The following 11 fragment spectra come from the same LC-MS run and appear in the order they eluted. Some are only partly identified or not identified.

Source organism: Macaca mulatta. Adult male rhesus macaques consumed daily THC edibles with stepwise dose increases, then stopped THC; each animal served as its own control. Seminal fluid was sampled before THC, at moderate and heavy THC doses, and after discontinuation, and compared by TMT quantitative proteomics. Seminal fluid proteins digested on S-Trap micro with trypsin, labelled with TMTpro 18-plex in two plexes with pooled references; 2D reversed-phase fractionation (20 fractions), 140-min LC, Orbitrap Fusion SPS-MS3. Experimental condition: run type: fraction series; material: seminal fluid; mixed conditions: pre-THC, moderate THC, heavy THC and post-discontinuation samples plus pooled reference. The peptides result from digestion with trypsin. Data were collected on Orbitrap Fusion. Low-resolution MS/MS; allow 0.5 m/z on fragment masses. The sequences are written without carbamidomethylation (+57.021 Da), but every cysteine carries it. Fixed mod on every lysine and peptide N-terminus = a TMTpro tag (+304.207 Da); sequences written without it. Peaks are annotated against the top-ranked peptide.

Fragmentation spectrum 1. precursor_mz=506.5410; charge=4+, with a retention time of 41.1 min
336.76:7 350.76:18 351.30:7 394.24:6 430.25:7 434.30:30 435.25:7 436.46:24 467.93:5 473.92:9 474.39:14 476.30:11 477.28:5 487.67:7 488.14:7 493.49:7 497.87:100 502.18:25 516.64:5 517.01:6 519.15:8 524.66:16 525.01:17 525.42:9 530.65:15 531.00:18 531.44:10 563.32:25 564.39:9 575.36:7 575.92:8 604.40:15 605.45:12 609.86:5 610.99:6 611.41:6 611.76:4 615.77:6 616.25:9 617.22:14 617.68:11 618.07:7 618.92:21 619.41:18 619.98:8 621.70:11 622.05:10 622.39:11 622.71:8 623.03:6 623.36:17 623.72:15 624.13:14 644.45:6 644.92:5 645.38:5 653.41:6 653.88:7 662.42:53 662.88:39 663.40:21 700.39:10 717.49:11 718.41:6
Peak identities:
m/z 476.30: y4+
m/z 604.40: y5+
m/z 717.49: y6+
m/z 575.36: y7++
m/z 618.92: y8++
m/z 662.42: y9++
m/z 434.30: b1+
m/z 563.32: b2+
m/z 700.39: b3+
m/z 435.25: b1+ isotope
m/z 564.39: b2+ isotope
m/z 718.41: y6+ isotope
Candidates:
#1 EEHSSKLQTSLR [confident, 99%]
Elemental formula: C74[13C]14H149N21[15N]4O28 | Precursor error: -0.3 ppm | Stretches of unproven order: T9-R12

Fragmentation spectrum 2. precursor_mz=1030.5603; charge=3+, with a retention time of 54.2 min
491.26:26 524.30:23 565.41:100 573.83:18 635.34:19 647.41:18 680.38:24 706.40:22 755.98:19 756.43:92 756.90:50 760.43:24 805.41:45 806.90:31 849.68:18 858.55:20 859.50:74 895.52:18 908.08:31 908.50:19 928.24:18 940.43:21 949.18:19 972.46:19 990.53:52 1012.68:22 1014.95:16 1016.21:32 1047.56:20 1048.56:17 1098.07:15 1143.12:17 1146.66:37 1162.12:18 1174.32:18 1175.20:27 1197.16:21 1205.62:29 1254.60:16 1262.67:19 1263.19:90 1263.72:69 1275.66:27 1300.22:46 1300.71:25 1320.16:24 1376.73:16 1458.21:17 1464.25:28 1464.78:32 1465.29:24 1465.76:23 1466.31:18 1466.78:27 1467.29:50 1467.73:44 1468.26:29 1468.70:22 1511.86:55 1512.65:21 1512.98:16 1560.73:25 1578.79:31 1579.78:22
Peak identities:
m/z 565.41: y2+
m/z 680.38: y3+
m/z 895.52: y5+
m/z 1511.86: y8+
m/z 806.90: y9++
m/z 908.08: y11++
m/z 1143.12: y16++
m/z 1300.22: y20++
m/z 491.26: b2+
m/z 635.34: b4+
m/z 706.40: b5+
m/z 805.41: b6+
m/z 990.53: b8+
m/z 1047.56: b9+
m/z 1146.66: b10+
m/z 1275.66: b11+
m/z 1376.73: b12+
m/z 1578.79: b14+
m/z 1098.07: b17++
m/z 1162.12: b18++
m/z 1205.62: b19++
m/z 1263.19: b20++
m/z 1320.16: b21++
m/z 972.46: b8-H2O+ or y12++
m/z 1048.56: b9+ isotope
m/z 1579.78: b14+ isotope
Candidates:
#1 ADGSAVNAGVETTTPSKQSN(+0.98)NK [fairly confident, 95%]
Elemental formula: C111[13C]21H220N30[15N]6O47 | Precursor error: +4.3 ppm | Stretches of unproven order: A1-D2, G3-S4, N7-A8, P15-K17

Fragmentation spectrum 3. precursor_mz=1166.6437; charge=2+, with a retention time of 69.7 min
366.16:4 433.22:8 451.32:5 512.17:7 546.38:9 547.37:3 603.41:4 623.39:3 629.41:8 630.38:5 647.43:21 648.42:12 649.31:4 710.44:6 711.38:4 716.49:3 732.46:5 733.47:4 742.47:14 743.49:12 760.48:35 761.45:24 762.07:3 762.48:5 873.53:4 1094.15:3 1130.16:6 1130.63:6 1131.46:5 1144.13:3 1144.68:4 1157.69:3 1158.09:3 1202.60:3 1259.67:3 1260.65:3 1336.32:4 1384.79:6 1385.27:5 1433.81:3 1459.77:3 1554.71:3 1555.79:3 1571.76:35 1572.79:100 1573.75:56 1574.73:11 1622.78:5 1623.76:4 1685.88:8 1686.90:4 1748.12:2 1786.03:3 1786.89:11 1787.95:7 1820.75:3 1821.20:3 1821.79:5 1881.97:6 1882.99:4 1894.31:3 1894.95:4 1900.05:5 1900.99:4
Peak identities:
m/z 1260.65: y8+
m/z 1572.79: y11+
m/z 1685.88: y12+
m/z 1786.89: y13+
m/z 1900.05: y14+
m/z 433.22: b1+
m/z 546.38: b2+
m/z 647.43: b3+
m/z 760.48: b4+
m/z 1554.71: y11-H2O+
m/z 1881.97: y14-H2O+
m/z 629.41: b3-H2O+
m/z 742.47: b4-H2O+
m/z 732.46: a4+
m/z 1157.69: prec-H2O++
m/z 547.37: b2+ isotope
m/z 1573.75: y11+ isotope
m/z 1686.90: y12+ isotope
m/z 1787.95: y13+ isotope
m/z 1900.99: y14+ isotope
Candidates:
#1 QITIPSQEQEHSQKA [fairly confident, 90%]
Elemental formula: C88[13C]14H168N24[15N]4O33 | Precursor error: +2.1 ppm | Stretches of unproven order: P5-Q7, E8-A15

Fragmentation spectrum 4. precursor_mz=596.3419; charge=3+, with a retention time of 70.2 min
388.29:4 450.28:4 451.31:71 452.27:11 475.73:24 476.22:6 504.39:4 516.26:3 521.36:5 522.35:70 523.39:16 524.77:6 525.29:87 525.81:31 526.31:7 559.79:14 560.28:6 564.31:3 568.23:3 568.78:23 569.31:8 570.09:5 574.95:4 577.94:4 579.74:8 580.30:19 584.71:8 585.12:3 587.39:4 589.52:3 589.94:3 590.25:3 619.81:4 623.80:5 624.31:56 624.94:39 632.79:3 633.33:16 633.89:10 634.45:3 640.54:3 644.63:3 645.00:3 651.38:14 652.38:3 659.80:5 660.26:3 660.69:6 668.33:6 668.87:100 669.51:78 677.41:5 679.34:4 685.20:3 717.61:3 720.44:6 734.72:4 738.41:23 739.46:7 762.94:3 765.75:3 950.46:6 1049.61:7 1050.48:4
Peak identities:
m/z 451.31: y1+
m/z 522.35: y2+
m/z 651.38: y3+
m/z 738.41: y4+
m/z 564.31: b3+
m/z 677.41: b4+
m/z 950.46: b7+
m/z 475.73: b7++
m/z 1049.61: b8+
m/z 525.29: b8++
m/z 568.78: b9++
m/z 668.87: b11++
m/z 720.44: y4-H2O+
m/z 559.79: b9-H2O++
m/z 624.31: b10-H2O++
m/z 633.33: b10++ or y3-H2O+
m/z 452.27: y1+ isotope
m/z 523.39: y2+ isotope
m/z 652.38: y3+ isotope
m/z 739.46: y4+ isotope
m/z 1050.48: b8+ isotope
Candidates:
#1 TSAISDAVSQ(+0.98)AK [fairly confident, 90%]
Elemental formula: C64[13C]14H133N15[15N]4O27 | Precursor error: +3.9 ppm | Stretches of unproven order: T1-A3, S5-A7

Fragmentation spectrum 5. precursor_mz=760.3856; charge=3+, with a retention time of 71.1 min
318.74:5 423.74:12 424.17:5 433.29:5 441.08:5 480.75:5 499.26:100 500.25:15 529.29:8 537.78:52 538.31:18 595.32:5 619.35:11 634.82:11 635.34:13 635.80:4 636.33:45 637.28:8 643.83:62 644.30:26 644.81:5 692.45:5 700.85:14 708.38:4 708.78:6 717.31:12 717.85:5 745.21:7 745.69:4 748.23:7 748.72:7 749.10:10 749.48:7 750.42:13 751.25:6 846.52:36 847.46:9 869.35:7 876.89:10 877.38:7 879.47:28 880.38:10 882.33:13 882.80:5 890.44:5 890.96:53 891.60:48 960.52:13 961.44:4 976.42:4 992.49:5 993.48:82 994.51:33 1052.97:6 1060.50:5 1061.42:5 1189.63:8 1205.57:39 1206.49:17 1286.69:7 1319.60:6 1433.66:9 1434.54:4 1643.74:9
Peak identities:
m/z 499.26: y4+
m/z 636.33: y5+
m/z 318.74: y5++
m/z 846.52: y7+
m/z 423.74: y7++
m/z 960.52: y8+
m/z 480.75: y8++
m/z 537.78: y9++
m/z 1189.63: y10+
m/z 595.32: y10++
m/z 1286.69: y11+
m/z 643.83: y11++
m/z 700.85: y12++
m/z 433.29: b1+
m/z 619.35: b2+
m/z 750.42: b3+
m/z 879.47: b4+
m/z 993.48: b5+
m/z 1205.57: b7+
m/z 1319.60: b8+
m/z 1433.66: b9+
m/z 717.31: b9++
m/z 1643.74: b11+
m/z 890.96: b12++
m/z 1052.97: b15++
m/z 976.42: b5-NH3+
m/z 708.38: b9-H2O++
m/z 882.33: b12-H2O++ or b12-NH3++
m/z 500.25: y4+ isotope
m/z 637.28: y5+ isotope
m/z 751.25: b3+ isotope
m/z 847.46: y7+ isotope
m/z 880.38: b4+ isotope
m/z 961.44: y8+ isotope
m/z 994.51: b5+ isotope
m/z 1206.49: b7+ isotope
m/z 1434.54: b9+ isotope
Candidates:
#1 QWMENPN(+0.98)NNPIHPNLR [leaning, 70%]
#2 QWMENPNN(+0.98)NPIHPNLR [doubtful, 30%]
The peaks do not settle the modification site.
From protein: Aminopeptidase (ANPEP, F6VKN1)

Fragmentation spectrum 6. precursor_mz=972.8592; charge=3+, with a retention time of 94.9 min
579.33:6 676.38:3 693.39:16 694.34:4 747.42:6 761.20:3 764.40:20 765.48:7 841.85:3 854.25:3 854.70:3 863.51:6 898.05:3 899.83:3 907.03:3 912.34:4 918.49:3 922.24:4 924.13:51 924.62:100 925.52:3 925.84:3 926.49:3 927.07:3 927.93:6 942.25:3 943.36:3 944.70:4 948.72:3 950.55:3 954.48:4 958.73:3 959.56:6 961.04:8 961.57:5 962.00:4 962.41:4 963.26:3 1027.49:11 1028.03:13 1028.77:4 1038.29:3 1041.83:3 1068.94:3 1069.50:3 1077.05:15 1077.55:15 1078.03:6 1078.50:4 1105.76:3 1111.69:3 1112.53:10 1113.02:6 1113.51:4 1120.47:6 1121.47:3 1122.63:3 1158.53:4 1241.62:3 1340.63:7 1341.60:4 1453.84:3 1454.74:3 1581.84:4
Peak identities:
m/z 579.33: y2+
m/z 693.39: y3+
m/z 764.40: y4+
m/z 1105.76: y7+
m/z 1241.62: b9+
m/z 1340.63: b10+
m/z 1453.84: b11+
m/z 1581.84: b12+
m/z 1077.55: b17++
m/z 1112.53: b18++
m/z 676.38: y3-NH3+
m/z 747.42: y4-NH3+
m/z 959.56: y6-NH3+
m/z 1027.49: y15++ or b16++
m/z 694.34: y3+ isotope
m/z 765.48: y4+ isotope
m/z 1341.60: b10+ isotope
m/z 1454.74: b11+ isotope
Candidates:
#1 TQGGSQTNYVLQTEELVANKQ [confident, 99%]
Elemental formula: C113[13C]14H208N30[15N]4O43 | Precursor error: +2.5 ppm | Stretches of unproven order: T1-Y9, T13-E14, E15-V17, K20-Q21

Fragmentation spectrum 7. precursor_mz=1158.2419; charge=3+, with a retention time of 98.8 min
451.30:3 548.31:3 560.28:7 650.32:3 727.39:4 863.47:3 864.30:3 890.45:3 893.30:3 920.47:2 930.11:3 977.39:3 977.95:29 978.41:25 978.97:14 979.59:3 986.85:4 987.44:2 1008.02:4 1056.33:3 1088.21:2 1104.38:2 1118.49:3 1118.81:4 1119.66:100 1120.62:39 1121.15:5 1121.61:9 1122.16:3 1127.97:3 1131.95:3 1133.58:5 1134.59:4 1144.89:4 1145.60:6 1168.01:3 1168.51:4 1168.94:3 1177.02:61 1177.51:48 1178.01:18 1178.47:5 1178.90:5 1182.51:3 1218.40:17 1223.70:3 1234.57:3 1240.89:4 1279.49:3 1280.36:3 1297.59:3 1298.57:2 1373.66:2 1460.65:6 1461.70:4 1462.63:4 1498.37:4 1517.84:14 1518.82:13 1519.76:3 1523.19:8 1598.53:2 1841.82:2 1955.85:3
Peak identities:
m/z 451.30: y1+
m/z 727.39: y3+
m/z 1119.66: y7+
m/z 1234.57: y8+
m/z 1517.84: y10+
m/z 1088.21: y15++
m/z 1144.89: y16++
m/z 650.32: b3+
m/z 1297.59: b9+
m/z 1460.65: b10+
m/z 863.47: b12++
m/z 920.47: b13++
m/z 977.95: b14++
m/z 1177.02: b17++
m/z 1168.01: b17-H2O++
m/z 1120.62: y7+ isotope
m/z 1298.57: b9+ isotope
m/z 1461.70: b10+ isotope
m/z 1518.82: y10+ isotope
Candidates:
#1 ESELCSSSIYHQNDPWDPPVVFEK as its M+1 isotope [leaning, 70%]
#2 ESELCSSSIYHQN(+0.98)DPWDPPVVFEK [doubtful, 10%]
A deamidated peptide is hard to tell from a heavier isotope of the unmodified one.

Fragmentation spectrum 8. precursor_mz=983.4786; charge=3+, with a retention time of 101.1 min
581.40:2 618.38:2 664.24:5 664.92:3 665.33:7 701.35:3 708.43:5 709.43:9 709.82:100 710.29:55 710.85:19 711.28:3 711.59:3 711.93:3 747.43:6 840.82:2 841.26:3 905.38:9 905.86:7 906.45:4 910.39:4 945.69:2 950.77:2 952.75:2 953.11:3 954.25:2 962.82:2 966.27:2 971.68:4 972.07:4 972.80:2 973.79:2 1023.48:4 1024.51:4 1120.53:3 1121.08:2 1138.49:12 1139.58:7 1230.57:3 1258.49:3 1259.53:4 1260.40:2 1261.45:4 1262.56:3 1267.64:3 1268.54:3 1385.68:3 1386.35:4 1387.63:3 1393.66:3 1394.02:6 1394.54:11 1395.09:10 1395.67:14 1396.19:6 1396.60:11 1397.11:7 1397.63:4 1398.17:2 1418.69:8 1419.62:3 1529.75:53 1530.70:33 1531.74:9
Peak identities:
m/z 708.43: y3+
m/z 1418.69: y8+
m/z 709.82: y8++
m/z 905.38: y11++
m/z 618.38: b3+
m/z 747.43: b4+
m/z 1023.48: b6+
m/z 1138.49: b7+
m/z 1267.64: b8+
m/z 1529.75: b10+
m/z 1139.58: b7+ isotope
m/z 1268.54: b8+ isotope
m/z 1419.62: y8+ isotope
m/z 1530.70: b10+ isotope
Candidates:
#1 ALEEYLDEFDPCHCRPCK as its M+1 isotope [confident, 99%]
Elemental formula: C115[13C]14H197N29[15N]4O39S3 | From protein: Complement component C7 (C7, A0A1D5Q0A8) | Stretches of unproven order: A1-E3, Y5-L6, F9-D10, P11-R15, P16-K18

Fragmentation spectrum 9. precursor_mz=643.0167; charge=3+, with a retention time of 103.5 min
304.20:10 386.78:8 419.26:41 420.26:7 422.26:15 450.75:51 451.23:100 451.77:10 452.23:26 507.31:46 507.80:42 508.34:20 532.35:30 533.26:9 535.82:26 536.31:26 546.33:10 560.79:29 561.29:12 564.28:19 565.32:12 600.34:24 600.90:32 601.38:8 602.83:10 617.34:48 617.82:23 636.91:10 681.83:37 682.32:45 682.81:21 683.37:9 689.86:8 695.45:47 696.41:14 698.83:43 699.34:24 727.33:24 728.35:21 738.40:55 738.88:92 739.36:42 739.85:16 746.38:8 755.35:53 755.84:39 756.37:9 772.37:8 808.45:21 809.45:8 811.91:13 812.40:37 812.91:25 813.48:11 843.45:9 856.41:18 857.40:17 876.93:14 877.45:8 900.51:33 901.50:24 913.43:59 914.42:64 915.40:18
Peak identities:
m/z 304.20: y2+
m/z 451.23: y3+
m/z 564.28: y4+
m/z 727.33: y5+
m/z 856.41: y6+
m/z 913.43: y7+
m/z 755.35: y14++
m/z 772.37: b5+
m/z 843.45: b6+
m/z 900.51: b7+
m/z 450.75: b7++
m/z 507.31: b8++
m/z 535.82: b9++
m/z 600.34: b10++
m/z 681.83: b11++
m/z 738.88: b12++
m/z 812.40: b13++
m/z 546.33: b3+ or y4-H2O+
m/z 636.91: prec-H2O+++
m/z 901.50: b7+ isotope
Candidates:
#1 LAGPEAGLGEYLFER as its M+1 isotope [confident, 99%]
Elemental formula: C82[13C]7H137N19[15N]2O26 | Stretches of unproven order: A2-E5, E14-R15

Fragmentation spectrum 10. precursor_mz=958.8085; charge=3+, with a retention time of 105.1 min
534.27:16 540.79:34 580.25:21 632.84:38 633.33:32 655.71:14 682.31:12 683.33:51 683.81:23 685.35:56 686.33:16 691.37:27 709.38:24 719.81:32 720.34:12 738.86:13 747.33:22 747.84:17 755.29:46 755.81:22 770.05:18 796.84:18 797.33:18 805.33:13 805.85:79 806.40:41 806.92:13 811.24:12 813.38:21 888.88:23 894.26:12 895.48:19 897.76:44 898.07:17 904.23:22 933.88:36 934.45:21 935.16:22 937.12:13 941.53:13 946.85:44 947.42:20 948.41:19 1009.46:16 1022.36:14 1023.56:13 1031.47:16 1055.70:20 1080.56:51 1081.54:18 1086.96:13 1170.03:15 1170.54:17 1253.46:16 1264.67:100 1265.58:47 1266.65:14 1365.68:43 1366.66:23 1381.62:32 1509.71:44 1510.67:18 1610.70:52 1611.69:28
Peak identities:
m/z 685.35: y6+
m/z 813.38: y7+
m/z 1080.56: y10+
m/z 540.79: y10++
m/z 1264.67: y12+
m/z 632.84: y12++
m/z 1365.68: y13+
m/z 683.33: y13++
m/z 747.33: y15++
m/z 933.88: y19++
m/z 580.25: b3+
m/z 709.38: b4+
m/z 895.48: b5+
m/z 1009.46: b6+
m/z 1253.46: b8+
m/z 1381.62: b10+
m/z 1509.71: b12+
m/z 755.29: b12++
m/z 1610.70: b13+
m/z 805.85: b13++
m/z 897.76: b15++
m/z 946.85: b16++
m/z 1031.47: b18++
m/z 691.37: b4-H2O+
m/z 796.84: b13-H2O++
m/z 888.88: b15-H2O++
m/z 1170.54: b21-H2O++
m/z 686.33: y6+ isotope
m/z 1081.54: y10+ isotope
m/z 1265.58: y12+ isotope
m/z 1366.66: y13+ isotope
m/z 1510.67: b12+ isotope
m/z 1611.69: b13+ isotope
Candidates:
#1 AGFEWNEDGAGATPSPGLQPAHLTF [fairly confident, 90%]
Elemental formula: C124[13C]7H189N31[15N]2O40 | Precursor error: +3.2 ppm | Stretches of unproven order: A1-F3, E7-D8, G9-A10, G11-A12, P14-S15, G17-L18, P20-F25

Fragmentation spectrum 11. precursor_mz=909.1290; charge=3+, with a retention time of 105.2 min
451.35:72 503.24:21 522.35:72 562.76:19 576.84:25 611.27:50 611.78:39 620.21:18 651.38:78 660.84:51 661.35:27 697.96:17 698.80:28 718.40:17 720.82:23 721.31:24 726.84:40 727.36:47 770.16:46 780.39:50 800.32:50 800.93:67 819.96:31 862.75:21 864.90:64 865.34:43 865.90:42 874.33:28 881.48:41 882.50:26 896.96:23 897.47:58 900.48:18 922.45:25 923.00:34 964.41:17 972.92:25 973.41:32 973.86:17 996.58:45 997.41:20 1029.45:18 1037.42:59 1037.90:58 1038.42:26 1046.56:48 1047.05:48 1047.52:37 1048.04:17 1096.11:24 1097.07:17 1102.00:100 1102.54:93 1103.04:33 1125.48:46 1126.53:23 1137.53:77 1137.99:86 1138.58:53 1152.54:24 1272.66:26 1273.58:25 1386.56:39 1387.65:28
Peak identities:
m/z 451.35: y1+
m/z 522.35: y2+
m/z 651.38: y3+
m/z 780.39: y4+
m/z 881.48: y5+
m/z 996.58: y6+
m/z 1125.48: y7+
m/z 1272.66: y8+
m/z 1386.56: y9+
m/z 718.40: b3+
m/z 503.24: b6++
m/z 1152.54: b7+
m/z 576.84: b7++
m/z 727.36: b10++
m/z 800.32: b11++
m/z 864.90: b12++
m/z 922.45: b13++
m/z 973.41: b14++
m/z 1037.42: b15++
m/z 1102.00: b16++
m/z 1137.99: b17++
m/z 964.41: b14-NH3++ or b14-H2O++
m/z 882.50: y5+ isotope
m/z 997.41: y6+ isotope
m/z 1126.53: y7+ isotope
m/z 1273.58: y8+ isotope
m/z 1387.65: y9+ isotope
Candidates:
#1 LYHSEAFSVNFEDTEEAK as its M+1 isotope [fairly confident, 85%]
Elemental formula: C110[13C]14H184N24[15N]4O40 | Stretches of unproven order: L1-H3, S4-A6, S8-V9